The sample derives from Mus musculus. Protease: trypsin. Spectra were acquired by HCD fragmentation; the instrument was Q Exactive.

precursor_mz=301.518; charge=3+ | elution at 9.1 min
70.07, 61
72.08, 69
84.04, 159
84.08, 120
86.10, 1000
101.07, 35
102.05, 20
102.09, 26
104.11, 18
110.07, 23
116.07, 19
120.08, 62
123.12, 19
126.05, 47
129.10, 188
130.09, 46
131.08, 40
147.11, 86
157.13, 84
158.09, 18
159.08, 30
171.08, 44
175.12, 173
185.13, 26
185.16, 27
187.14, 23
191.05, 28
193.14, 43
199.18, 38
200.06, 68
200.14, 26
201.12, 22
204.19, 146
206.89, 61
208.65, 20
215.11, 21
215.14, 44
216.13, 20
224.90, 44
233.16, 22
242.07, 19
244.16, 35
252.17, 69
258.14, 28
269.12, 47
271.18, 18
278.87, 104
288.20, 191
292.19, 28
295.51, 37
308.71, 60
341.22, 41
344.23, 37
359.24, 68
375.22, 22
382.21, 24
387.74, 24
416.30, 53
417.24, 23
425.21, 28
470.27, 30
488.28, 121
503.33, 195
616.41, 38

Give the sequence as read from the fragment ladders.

The precursor appears at m/z 301.518 with charge 3+; its neutral mass is 901.532 Da.

y ladder, read from the C-terminal end, beginning with water plus a proton (19.018):
y1 175.12: +156.10 = R
y2 288.20: +113.08 = L/I
y3 416.30: +128.10 = K
y4 503.33: +87.03 = S
y5 616.41: +113.08 = L/I
Spacing between the final y ion and MH+: 286.13 = residues left unassigned

Reading, N- to C-terminus: [286.13]LSKLR (unresolved stretches are given as masses). L is written for L/I.

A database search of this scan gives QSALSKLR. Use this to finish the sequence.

QSA accounts for the 286.13 gap (calc. 286.128).
The peptide's calculated mass is 901.535 Da.

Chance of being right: 99%
Annotation: 175.12: y1, 288.20: y2, 416.30: y3, 208.65: y3^2, 503.33: y4, 252.17: y4^2, 616.41: y5, 308.71: y5^2, 344.23: y6^2, 387.74: y7^2, 158.09: y1-17, 271.18: y2-17, 200.14: y3-17^2, 269.12: b3-18, 382.21: b4-18, 101.07: a1, 295.51: p-18^3, 131.08: int. SA-28, 157.13: int. AL-28, 159.08: int. SA, 185.13: int. AL, 201.12: int. LS, 216.13: int. SK, 84.04: Imm-Q-17, 84.08: Imm-K-17, 86.10: Imm-L/I